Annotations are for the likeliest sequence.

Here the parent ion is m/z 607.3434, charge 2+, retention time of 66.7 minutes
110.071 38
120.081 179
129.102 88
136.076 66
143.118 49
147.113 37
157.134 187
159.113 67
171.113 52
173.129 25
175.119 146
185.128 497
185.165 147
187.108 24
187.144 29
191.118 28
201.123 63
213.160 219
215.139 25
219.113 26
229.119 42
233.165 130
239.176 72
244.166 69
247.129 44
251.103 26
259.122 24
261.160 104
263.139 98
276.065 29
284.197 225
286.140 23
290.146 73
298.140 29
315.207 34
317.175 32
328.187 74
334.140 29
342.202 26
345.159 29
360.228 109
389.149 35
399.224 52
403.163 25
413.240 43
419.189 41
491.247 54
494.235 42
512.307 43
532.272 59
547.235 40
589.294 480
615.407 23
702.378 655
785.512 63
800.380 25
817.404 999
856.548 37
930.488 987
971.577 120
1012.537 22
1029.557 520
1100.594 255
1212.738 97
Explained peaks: 175.119 (y1 +R); 290.146 (y2 +D); 419.189 (y3 +E); 532.272 (y4 +L); 589.294 (y5 +G); 702.378 (y6 +L); 817.404 (y7 +D); 930.488 (y8 +L); 1029.557 (y9 +V); 1100.594 (y10 +A); 185.128 (b2 +LA); 284.197 (b3 +V); 512.307 (b5 +LD); 800.380 (y7-17); 1012.537 (y9-17); 157.134 (a2); 143.118 (internal AV-28); 171.113 (internal AV); 185.165 (internal VL-28); 201.123 (internal LD-28); 213.160 (internal VL); 229.119 (internal LD); 286.140 (internal DLG); 328.187 (internal VLD); 342.202 (internal LDL); 399.224 (internal AVLD); 413.240 (internal LGLE)
Proposed peptides:
1. LAVLDLGLEDR - almost certain, 99%
Chemical formula: C53H92N14O18; Error: +0.7 ppm; Cleavages seen: 10 of 10; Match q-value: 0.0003; Observed mass: 1212.672 Da; Stretches of unproven order: none

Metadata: Protein digestion was performed with trypsin. MS instrument: Orbitrap Exploris 480.